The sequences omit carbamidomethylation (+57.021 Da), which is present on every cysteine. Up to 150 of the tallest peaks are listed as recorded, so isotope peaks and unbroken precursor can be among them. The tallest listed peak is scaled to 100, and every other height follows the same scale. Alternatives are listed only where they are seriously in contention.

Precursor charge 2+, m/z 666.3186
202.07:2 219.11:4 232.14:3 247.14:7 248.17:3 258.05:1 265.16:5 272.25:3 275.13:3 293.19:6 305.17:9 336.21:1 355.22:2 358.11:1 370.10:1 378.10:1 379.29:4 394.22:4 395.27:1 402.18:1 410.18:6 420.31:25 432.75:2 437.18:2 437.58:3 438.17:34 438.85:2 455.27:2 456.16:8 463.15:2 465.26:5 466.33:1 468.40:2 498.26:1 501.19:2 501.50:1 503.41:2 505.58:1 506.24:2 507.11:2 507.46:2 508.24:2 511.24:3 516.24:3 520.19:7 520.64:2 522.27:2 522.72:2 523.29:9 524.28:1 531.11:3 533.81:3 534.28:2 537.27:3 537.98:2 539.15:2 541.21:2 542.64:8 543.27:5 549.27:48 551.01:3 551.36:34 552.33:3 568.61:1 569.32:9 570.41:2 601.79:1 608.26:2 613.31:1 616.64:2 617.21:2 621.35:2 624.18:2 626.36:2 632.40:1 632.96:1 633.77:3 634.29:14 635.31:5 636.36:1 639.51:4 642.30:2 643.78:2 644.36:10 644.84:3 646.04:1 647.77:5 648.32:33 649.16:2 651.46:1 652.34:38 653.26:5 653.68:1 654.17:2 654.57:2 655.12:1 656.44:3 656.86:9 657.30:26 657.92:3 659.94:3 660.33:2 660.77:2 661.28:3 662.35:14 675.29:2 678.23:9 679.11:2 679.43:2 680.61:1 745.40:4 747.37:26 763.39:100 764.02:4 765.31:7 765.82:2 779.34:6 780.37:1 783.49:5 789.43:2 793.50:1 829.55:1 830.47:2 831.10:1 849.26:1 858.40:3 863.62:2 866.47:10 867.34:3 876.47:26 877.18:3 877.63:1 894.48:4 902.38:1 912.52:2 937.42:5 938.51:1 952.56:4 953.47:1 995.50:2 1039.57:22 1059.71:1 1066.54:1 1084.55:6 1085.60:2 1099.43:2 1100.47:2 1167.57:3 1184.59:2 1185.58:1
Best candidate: EYYLTLEDGTK (confident)
PTMs: none; Molecular formula: C60H90N12O22; Monoisotopic mass: 1330.6293 Da; Mass error: -5.0 ppm; Species: Prymnesium parvum; Observed mass: 1330.623 Da; Stretches of unproven order: E1-Y2, T10-K11
Annotated peaks: y2 248.17, a2 265.16, b2 293.19, y3 305.17, y4 420.31, b3-H2O 438.17, b3 456.16, a4 541.21, y5 549.27, b4-H2O 551.36, b4-H2O+i 552.33, b4 569.32, b4+i 570.41, a5 642.30, y6-H2O 644.36, b5-H2O 652.34, b5-H2O+i 653.26, prec-H2O^2 657.30, y6 662.35, y7-H2O 745.40, y7 763.39, b6-H2O 765.31, b6 783.49, y8-H2O 858.40, y8 876.47, b7-H2O 894.48, b7 912.52, y9 1039.57, b9 1084.55, b9+i 1085.60, b10-H2O 1167.57

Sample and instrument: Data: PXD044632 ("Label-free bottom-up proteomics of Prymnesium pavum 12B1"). Derived from Prymnesium parvum. The enzyme used for digestion was trypsin. The instrument in this experiment was Orbitrap Fusion; ions were fragmented by CID. Fragment tolerance: 0.5 m/z.